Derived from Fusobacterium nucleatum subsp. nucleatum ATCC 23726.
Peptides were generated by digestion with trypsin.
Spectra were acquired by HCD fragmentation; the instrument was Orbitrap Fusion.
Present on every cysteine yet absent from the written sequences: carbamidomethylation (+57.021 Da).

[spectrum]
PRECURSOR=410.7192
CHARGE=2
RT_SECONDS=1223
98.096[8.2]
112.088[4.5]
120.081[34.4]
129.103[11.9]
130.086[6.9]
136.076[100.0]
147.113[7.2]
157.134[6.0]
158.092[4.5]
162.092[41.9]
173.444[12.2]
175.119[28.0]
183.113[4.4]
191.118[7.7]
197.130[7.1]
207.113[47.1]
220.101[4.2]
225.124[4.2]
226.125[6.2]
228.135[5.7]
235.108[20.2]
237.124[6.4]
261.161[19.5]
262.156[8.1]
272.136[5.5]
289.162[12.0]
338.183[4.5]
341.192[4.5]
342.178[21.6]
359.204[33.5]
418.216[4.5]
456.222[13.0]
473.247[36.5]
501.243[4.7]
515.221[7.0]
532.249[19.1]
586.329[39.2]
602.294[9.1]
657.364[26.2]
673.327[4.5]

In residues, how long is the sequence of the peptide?
The peptide is 7 residues long.

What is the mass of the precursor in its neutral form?
With 1.00728 as the proton mass, (m/z − 1.00728) × 2 = 819.424 Da.

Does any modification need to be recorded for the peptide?
No modifications to list.

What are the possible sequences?
1. YAINPSR, probability 0.99

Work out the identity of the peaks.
{"Imm-R-NH3": 112.088, "Imm-Y": 136.076, "y1-NH3": 158.092, "y1": 175.119, "a2": 207.113, "int(IN)": 228.135, "b2": 235.108, "y4 2+": 237.124, "y2": 262.156, "y3-H2O": 341.192, "y3-NH3": 342.178, "y3": 359.204, "y4-NH3": 456.222, "y4": 473.247, "y5": 586.329, "y6": 657.364}

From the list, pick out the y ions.
y1, y2, y3, y4, y5 and y6.

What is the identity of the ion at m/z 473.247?
m/z 473.247 represents y4, namely the last 4 residues (NPSR), charge 1+.

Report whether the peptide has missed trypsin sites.
None.